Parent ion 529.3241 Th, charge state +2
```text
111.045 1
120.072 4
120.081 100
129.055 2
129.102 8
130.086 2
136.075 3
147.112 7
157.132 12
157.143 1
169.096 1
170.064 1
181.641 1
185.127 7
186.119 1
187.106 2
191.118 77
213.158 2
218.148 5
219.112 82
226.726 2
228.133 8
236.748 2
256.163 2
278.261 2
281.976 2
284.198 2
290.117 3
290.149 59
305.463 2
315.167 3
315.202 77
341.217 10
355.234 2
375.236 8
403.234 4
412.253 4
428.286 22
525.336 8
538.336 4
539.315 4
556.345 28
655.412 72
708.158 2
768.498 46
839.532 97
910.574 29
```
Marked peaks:
147.11: y1 +K
218.15: y2 +A
315.20: y3 +P
428.29: y4 +L
556.35: y5 +Q
655.41: y6 +V
768.50: y7 +L
839.53: y8 +A
910.57: y9 +A
219.11: b2 +FA
290.15: b3 +A
403.23: b4 +L
129.10: y1-H2O
130.09: y1-NH3
539.32: y5-NH3
191.12: a2
375.24: a4
157.13: AL-CO internal
169.10: PA internal
185.13: AL internal
213.16: LV internal
228.13: VQ internal
256.16: AAL internal
284.20: ALV internal
341.22: LVQ internal
355.23: AALV internal
412.25: ALVQ internal
120.08: F immonium
First choice: FAALVQLPAK
Match confidence: secure
Calculated monoisotopic mass: 1056.6332 Da | Share of listed intensity explained: 94% | Cleavages seen: 9 of 9 | Source protein: Phospholipase A and acyltransferase 5 (PLAAT5, Q96KN8) | Position in protein: 65-74 | Species: Homo sapiens | Measured neutral mass: 1056.634 Da

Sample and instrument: The sample comes from Homo sapiens. MS/MS fragmentation: HCD.